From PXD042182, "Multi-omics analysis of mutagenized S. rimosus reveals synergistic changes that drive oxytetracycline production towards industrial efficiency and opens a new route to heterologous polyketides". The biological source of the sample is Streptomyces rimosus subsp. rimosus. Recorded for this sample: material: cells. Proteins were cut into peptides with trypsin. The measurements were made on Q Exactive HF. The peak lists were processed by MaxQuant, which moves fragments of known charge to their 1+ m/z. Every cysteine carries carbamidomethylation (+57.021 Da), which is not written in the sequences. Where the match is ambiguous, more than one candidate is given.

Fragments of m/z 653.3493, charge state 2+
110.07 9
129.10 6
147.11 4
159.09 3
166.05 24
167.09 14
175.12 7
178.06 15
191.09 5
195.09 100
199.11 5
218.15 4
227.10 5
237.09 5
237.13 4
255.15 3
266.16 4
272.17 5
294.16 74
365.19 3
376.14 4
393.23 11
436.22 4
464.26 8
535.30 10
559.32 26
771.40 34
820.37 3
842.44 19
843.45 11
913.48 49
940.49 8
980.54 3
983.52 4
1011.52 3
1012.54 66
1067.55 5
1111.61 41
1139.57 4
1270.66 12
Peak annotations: y1 +R 175.12; y2 +P 272.17; y5 +SVT 559.32; y7 +PD 771.40; y8 +A 842.44; y9 +A 913.48; y10 +V 1012.54; y11 +V 1111.61; b2 +GH 195.09; b3 +V 294.16; b4 +V 393.23; b5 +A 464.26; b6 +A 535.30; y2-NH3 255.15; b8-H2O++ 365.19; a2 167.09; a3 266.16; internal TP 199.11; internal HV 237.13; H immonium 110.07
Call: GHVVAAPDSVTPR
ID confidence: secure, 99%
Mods: none
Error: +0.3 ppm
Matched intensity: 79%
Bond coverage: 8 of 12
Source protein: Elongation factor Tu (tufA, A0ABY3ZE82)
Protein's organism: Streptomyces rimosus
Measured neutral mass: 1304.684 Da
Order not fixed by the main ion series: G1-H2, P7-D8, S9-T11